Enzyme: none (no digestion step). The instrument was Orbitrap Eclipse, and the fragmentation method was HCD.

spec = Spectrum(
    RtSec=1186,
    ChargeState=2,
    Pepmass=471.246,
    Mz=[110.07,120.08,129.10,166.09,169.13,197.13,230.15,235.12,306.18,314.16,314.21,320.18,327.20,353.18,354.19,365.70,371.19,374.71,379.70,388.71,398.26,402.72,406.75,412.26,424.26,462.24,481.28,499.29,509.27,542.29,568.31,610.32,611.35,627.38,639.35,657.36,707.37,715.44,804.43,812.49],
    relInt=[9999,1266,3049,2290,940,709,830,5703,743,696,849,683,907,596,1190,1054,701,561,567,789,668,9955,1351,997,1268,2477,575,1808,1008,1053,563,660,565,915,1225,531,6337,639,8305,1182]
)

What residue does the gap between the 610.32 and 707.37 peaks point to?
That is a gap of 97.05, so it matches proline (P) (residue mass 97.05).

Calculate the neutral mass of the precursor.
It comes to 940.477 Da, via (m/z − 1.00728) × 2.

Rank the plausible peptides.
{"HPPTKGSAF": "firm, 99%"}

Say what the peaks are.
110.07,imm. H
120.08,imm. F
166.09,y1+
230.15,internal-TK
235.12,b2+
314.16,b3-H2O+
327.20,internal-PTK
353.18,b7++
354.19,y7++
379.70,b8-H2O++
388.71,b8++
402.72,y8++
424.26,internal-PPTK
462.24,precursor-H2O++
481.28,internal-PPTKG
509.27,y5+
542.29,internal-PTKGSA
568.31,internal-PPTKGS
610.32,y6+
707.37,y7+
804.43,y8+

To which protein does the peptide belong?
Homeodomain-interacting protein kinase 3 (HIPK3, Q9H422), residues 54 to 62.

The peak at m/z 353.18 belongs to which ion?
m/z 353.18 is b7++: the first 7 residues (HPPTKGS), charge 2+.